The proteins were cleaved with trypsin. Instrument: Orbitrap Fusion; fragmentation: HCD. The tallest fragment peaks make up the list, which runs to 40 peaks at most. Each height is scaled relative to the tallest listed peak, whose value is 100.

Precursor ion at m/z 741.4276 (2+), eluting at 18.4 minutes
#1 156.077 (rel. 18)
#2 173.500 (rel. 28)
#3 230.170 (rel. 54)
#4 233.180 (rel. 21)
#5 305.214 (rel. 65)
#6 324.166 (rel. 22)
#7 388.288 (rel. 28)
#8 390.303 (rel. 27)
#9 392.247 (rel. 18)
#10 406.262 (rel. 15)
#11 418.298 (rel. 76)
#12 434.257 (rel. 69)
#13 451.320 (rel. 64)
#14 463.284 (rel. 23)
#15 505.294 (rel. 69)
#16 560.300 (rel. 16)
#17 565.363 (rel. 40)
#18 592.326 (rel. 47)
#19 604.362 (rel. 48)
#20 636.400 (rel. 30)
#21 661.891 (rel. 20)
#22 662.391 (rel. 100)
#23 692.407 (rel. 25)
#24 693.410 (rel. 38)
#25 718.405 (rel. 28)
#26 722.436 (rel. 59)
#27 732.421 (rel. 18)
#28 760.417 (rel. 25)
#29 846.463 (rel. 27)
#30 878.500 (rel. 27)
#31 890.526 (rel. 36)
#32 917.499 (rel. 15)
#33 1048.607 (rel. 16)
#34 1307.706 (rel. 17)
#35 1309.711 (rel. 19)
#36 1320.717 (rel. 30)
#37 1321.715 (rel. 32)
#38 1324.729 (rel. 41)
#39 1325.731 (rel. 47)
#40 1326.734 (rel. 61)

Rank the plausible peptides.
{"[+304.2071]-EAVNQANK[+304.2071]": "90%"}

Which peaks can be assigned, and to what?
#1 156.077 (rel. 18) n/a
#2 173.500 (rel. 28) n/a
#3 230.170 (rel. 54) n/a
#4 233.180 (rel. 21) n/a
#5 305.214 (rel. 65) tag ion
#6 324.166 (rel. 22) n/a
#7 388.288 (rel. 28) n/a
#8 390.303 (rel. 27) n/a
#9 392.247 (rel. 18) n/a
#10 406.262 (rel. 15) a1
#11 418.298 (rel. 76) n/a
#12 434.257 (rel. 69) b1
#13 451.320 (rel. 64) y1
#14 463.284 (rel. 23) n/a
#15 505.294 (rel. 69) b2
#16 560.300 (rel. 16) n/a
#17 565.363 (rel. 40) y2
#18 592.326 (rel. 47) n/a
#19 604.362 (rel. 48) b3
#20 636.400 (rel. 30) y3
#21 661.891 (rel. 20) n/a
#22 662.391 (rel. 100) n/a
#23 692.407 (rel. 25) n/a
#24 693.410 (rel. 38) n/a
#25 718.405 (rel. 28) b4
#26 722.436 (rel. 59) n/a
#27 732.421 (rel. 18) precursor-H2O++
#28 760.417 (rel. 25) n/a
#29 846.463 (rel. 27) b5
#30 878.500 (rel. 27) y5
#31 890.526 (rel. 36) n/a
#32 917.499 (rel. 15) b6
#33 1048.607 (rel. 16) y7
#34 1307.706 (rel. 17) n/a
#35 1309.711 (rel. 19) n/a
#36 1320.717 (rel. 30) n/a
#37 1321.715 (rel. 32) n/a
#38 1324.729 (rel. 41) n/a
#39 1325.731 (rel. 47) n/a
#40 1326.734 (rel. 61) n/a